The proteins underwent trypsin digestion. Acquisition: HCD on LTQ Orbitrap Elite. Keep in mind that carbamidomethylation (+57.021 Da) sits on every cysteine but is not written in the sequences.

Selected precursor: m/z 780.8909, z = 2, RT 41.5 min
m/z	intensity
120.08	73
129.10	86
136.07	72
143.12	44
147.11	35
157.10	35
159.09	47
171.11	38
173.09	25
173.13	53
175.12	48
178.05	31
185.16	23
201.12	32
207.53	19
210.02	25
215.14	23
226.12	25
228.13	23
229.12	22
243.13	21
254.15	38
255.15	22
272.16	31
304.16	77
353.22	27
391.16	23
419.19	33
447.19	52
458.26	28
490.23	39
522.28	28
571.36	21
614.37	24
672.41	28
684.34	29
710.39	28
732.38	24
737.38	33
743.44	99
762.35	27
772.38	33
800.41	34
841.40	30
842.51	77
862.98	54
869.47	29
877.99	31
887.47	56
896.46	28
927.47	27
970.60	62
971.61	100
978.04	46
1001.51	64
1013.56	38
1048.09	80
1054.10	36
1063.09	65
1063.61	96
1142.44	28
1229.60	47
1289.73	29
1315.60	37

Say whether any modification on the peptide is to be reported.
None.

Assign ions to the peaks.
{"imm(F)": 120.08, "y1-H2O": 129.10, "y1": 147.11, "a2": 157.10, "imm(W)": 159.09, "a3": 304.16, "b4": 447.19, "y4": 458.26, "int. FDIN": 490.23, "y5": 614.37, "y12²⁺": 737.38, "precursor-NH3²⁺": 772.38, "y7-H2O": 869.47, "y7": 887.47, "y8": 1001.51, "y10": 1229.60, "b11": 1315.60}

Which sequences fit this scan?
SPFDINSWRPDVK, 0.99